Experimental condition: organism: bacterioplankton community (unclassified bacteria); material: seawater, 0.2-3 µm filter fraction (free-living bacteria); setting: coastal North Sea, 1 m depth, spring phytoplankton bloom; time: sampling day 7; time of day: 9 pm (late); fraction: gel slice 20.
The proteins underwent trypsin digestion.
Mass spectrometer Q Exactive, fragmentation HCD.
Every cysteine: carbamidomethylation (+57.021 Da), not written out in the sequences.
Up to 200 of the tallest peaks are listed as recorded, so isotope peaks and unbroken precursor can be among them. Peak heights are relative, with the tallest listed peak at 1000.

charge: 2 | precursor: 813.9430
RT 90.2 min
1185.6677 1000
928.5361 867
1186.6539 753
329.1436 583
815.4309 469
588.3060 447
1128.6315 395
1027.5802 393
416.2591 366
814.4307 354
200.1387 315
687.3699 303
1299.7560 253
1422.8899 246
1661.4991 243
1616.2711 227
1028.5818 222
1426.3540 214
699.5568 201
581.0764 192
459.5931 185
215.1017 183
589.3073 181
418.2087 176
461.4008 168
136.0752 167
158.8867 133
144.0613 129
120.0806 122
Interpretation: VDNIGTVLQVGDGIAR
Posterior probability: 99%
Could also be: none close
Intensity explained: 32%
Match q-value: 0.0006
Measured neutral mass: 1625.871 Da
Order taken from the database: V1-D2, I4-G5, V7-Q9, G11-D12, G13-R16
Marked peaks: 215.1017 [b2], 329.1436 [b3], 416.2591 [y4], 588.3060 [y6], 589.3073 [y6 isotope], 687.3699 [y7], 1027.5802 [y10], 1028.5818 [y10 isotope], 1128.6315 [y11]